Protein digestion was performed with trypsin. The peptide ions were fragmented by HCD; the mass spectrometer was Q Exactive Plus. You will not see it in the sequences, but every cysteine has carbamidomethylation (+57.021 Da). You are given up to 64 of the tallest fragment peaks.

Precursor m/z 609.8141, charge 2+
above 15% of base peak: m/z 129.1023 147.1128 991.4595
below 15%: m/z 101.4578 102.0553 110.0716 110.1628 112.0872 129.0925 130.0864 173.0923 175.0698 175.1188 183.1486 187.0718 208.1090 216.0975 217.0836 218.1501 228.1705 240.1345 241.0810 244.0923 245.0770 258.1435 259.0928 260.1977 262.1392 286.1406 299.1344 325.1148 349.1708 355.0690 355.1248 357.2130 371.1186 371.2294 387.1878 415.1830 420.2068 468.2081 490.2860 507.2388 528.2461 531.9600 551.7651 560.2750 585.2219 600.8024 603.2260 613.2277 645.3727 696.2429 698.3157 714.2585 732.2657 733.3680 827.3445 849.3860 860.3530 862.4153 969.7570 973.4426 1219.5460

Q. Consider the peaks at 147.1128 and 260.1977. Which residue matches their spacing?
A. The match is leucine or isoleucine (L/I): gap 113.0849, residue mass 113.0841.

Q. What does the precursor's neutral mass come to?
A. Mass (neutral) 1217.614 Da, computed as (m/z − 1.00728) × 2.

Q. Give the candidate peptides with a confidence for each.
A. VKEENETEIK
Match confidence: 99%

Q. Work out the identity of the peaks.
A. 129.1023 (y1-18); 991.4595 (y8); 147.1128 (y1); 862.4153 (y7); 260.1977 (y2); 130.0864 (y1-17); 973.4426 (y8-18); 102.0553 (imm(E)); 560.2750 (y9^2); 228.1705 (b2); 490.2860 (y4); 528.2461 (b9-17^2); 733.3680 (y6); 371.2294 (y3-18); 357.2130 (b3); 551.7651 (y9-17^2); 387.1878 (int(KEE)); 600.8024 (parent-18^2)

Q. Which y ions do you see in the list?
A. y1, y2, y4, y6, y7, y8 and y9.